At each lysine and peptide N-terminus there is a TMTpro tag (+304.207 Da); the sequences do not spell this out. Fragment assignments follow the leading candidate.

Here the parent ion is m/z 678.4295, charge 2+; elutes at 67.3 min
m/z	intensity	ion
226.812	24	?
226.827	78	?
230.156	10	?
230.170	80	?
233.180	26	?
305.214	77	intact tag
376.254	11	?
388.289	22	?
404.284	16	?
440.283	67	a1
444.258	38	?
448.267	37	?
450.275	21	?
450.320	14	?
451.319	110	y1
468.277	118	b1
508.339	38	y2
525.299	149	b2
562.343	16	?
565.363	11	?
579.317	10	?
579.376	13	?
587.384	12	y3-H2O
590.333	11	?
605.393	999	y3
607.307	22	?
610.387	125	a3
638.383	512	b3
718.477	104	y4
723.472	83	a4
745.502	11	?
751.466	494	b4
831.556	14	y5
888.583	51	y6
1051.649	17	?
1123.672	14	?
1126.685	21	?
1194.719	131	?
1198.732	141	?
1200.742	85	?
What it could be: {"YGLIPGK": "99%"}
PTMs: only the fixed ones; Formula: C52[13C]14H108N10[15N]4O15; Bond coverage: 6 of 6; Protein match: GTPase HflX (hflX, Q6MIB6); Residues: 467-473; Taxon: Bdellovibrio bacteriovorus; Measured neutral mass: 1354.844 Da; Residues the ladder does not order: none

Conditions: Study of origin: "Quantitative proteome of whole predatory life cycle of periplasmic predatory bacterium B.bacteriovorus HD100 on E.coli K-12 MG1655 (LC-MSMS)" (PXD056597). The sample analysed here came from Bdellovibrio bacteriovorus HD100. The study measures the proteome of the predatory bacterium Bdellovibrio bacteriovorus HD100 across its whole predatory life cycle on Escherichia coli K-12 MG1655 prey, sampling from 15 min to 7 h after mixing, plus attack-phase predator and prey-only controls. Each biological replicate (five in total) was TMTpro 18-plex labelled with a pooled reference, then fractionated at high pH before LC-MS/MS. The sample: strain: HD100 and K-12 MG1655; material: cell pellet; genotype: wild type; medium: Ca/HEPES buffer. For digestion, trypsin was used. Acquisition was done on Orbitrap Fusion Lumos.